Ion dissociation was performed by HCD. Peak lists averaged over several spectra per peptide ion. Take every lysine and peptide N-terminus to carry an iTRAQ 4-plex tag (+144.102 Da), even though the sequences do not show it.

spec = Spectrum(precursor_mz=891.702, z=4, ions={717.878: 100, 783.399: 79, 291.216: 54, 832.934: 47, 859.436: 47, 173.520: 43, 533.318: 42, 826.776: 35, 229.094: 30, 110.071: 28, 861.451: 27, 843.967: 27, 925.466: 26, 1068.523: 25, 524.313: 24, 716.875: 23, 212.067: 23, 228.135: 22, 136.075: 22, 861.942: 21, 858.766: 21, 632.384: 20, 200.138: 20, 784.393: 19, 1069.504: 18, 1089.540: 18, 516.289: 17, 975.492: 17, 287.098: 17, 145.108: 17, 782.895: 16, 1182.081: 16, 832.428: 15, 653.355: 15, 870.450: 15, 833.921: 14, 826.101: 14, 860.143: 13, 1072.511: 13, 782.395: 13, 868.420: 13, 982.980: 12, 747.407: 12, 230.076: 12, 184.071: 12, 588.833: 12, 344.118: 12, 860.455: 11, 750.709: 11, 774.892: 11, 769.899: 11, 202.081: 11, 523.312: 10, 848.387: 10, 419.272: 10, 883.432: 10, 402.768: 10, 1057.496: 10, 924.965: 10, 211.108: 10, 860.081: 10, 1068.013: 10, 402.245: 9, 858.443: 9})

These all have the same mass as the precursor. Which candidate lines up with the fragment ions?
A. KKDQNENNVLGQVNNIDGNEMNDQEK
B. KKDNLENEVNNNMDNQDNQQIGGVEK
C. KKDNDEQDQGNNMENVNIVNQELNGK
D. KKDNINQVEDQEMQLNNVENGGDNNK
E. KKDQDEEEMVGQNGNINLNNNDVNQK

(E)
The counts of b and y ions that match are 2 for A, 2 for B, 4 for C, 3 for D and 17 for E.

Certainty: 99%
Ion assignments: 145.108 [intact tag], 200.138 [int. NI-CO], 202.081 [int. ND-CO], 228.135 [int. NI], 229.094 [int. NN], 230.076 [int. ND], 291.216 [y1], 344.118 [int. NND], 402.245 [y2-NH3], 402.768 [b3++], 419.272 [y2], 516.289 [y3-NH3], 524.313 [b5++], 533.318 [y3], 588.833 [b6++], 632.384 [y4], 653.355 [b7++], 717.878 [b8++], 747.407 [y5], 774.892 [b9-NH3++], 783.399 [b9++], 832.934 [b10++], 861.451 [y6], 925.466 [b12++], 975.492 [y7], 1068.013 [b15++], 1072.511 [y8-NH3], 1089.540 [y8]